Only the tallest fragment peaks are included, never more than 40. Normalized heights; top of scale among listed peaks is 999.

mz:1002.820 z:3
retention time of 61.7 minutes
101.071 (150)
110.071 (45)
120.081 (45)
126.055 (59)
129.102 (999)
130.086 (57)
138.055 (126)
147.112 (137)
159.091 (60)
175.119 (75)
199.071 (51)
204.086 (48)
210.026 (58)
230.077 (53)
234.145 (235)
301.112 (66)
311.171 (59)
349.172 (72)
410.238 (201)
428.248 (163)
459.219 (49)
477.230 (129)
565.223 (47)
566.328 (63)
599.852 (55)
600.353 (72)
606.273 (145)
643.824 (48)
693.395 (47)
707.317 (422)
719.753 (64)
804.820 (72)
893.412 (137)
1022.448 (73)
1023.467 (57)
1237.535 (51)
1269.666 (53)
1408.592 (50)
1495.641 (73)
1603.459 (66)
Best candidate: EAKVQWKVDNALQSGNSQESVTEQDSK with an M+1 precursor
Assignment confidence: fairly high
Alternatives: nothing close
Calculated mass: 3004.4374 Da
Cleavages seen: 13 of 26
Neutral mass: 3005.438 Da (M+1 peak)
Order not shown by the fragments: E1-V4, Q5-A11, L12-Q13, G15-N16, S17-Q18, S20-V21
Explained peaks:
ion	m/z
y1-H2O	129.102
y6	707.317
y2	234.145
b4-H2O	410.238
b4	428.248
immonium Q	101.071
y5	606.273
y8	893.412
y1	147.112
y4	477.230
y14	1495.641
y9	1022.448
y3	349.172
int. DNA	301.112
immonium W	159.091
b3-H2O	311.171
y1-NH3	130.086
int. DN	230.077
b11	1269.666
y11	1237.535
y13	1408.592
y4-H2O	459.219

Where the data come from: The sample analysed here came from Homo sapiens. Sample conditions: material: peripheral blood mononuclear cells; treatment: inflammatory stimulation plus dexamethasone; extract: cytoplasmic proteins. Enzymatic digestion was performed using trypsin. Fragmentation technique: HCD.